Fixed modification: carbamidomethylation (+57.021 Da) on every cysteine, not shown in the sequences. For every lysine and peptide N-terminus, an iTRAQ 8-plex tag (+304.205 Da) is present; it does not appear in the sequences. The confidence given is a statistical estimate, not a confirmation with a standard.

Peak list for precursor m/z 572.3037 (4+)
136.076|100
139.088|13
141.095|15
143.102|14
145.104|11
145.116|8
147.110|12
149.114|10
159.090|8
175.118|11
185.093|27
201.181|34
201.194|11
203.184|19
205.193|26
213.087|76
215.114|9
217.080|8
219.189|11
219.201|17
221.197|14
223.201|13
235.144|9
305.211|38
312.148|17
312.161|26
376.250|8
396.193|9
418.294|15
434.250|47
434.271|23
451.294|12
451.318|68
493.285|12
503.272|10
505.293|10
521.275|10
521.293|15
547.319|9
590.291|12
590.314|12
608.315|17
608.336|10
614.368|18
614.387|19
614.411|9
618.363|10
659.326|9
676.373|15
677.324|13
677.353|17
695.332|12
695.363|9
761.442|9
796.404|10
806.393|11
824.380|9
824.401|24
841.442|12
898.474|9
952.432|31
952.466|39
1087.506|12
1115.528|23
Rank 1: ESSSEQYVPDVFYK (prob. 0.90)
PTMs: only the fixed ones | Elemental formula: C90[13C]14H156N22[15N]2O33 | Precursor mass error: +7.9 ppm | Share of listed intensity explained: 37% | Cleavages seen: 10 of 13 | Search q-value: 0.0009 | From protein: NPL4 homolog, ubiquitin recognition factor (NPLOC4, A0ABI7ZIV0) | Position in protein: 484-497
Interpreted peaks: imm. Y 136.08, b1 434.25, y1 451.32, a2 493.29, b2-H2O 503.27, b2 521.29, b3-H2O 590.31, b3 608.32, y2 614.39, b4-H2O 677.35, b4 695.36, y3 761.44, y10²⁺ 796.40, b5-H2O 806.39, b5 824.40, b6 952.47, b7 1115.53

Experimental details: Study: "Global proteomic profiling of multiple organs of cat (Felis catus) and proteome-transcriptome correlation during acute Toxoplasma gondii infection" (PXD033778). Sample species: Felis catus. Recorded for this sample: time: 7 days post-infection. Peptides were generated by digestion with trypsin. Recorded on TripleTOF 5600.